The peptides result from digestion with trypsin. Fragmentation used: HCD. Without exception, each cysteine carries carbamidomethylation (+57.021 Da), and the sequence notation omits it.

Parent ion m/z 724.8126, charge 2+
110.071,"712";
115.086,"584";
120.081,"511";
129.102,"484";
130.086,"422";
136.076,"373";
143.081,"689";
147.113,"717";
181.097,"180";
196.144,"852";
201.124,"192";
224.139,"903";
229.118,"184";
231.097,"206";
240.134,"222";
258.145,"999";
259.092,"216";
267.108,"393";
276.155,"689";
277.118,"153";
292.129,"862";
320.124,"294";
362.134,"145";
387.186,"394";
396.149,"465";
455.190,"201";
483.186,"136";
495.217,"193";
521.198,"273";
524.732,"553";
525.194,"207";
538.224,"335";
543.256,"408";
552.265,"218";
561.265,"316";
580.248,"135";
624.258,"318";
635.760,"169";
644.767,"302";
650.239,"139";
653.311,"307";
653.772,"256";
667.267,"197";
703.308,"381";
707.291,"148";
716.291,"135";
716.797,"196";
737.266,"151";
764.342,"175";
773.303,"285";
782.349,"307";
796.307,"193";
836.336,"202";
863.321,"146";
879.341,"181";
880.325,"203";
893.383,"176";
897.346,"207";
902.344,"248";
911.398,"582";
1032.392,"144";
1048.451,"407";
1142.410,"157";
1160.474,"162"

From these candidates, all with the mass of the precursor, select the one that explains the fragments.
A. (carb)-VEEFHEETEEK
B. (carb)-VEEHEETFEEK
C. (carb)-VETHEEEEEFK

Pick B, (carb)-VEEHEETFEEK. b and y ions that find a matching peak: 7 for A, 14 for B and 5 for C.

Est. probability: 99%
Assignments:
- y(2)-H2O, 258.15
- y(1), 147.11
- immonium H, 110.07
- b(1), 143.08
- y(2), 276.16
- a(1), 115.09
- y(7), 911.40
- y(8)++, 524.73
- immonium F, 120.08
- y(1)-H2O, 129.10
- internal EEH, 396.15
- y(1)-NH3, 130.09
- y(8), 1048.45
- y(3)-H2O, 387.19
- internal EH, 267.11
- b(4), 538.22
- y(6), 782.35
- y(5), 653.31
- y(10)-H2O++, 644.77
- y(10)++, 653.77
- y(4), 552.27
- internal EE, 259.09
- b(7), 897.35
- internal EEHE, 525.19
- internal ET, 231.10
- b(5), 667.27
- parent-NH3++ isotope, 716.80
- b(6), 796.31
- b(7)-H2O, 879.34
- y(7)-H2O, 893.38
- y(6)-H2O, 764.34
- y(9)-NH3, 1160.47
- internal FE, 277.12
- y(9)-H2O++, 580.25
- parent-NH3++, 716.29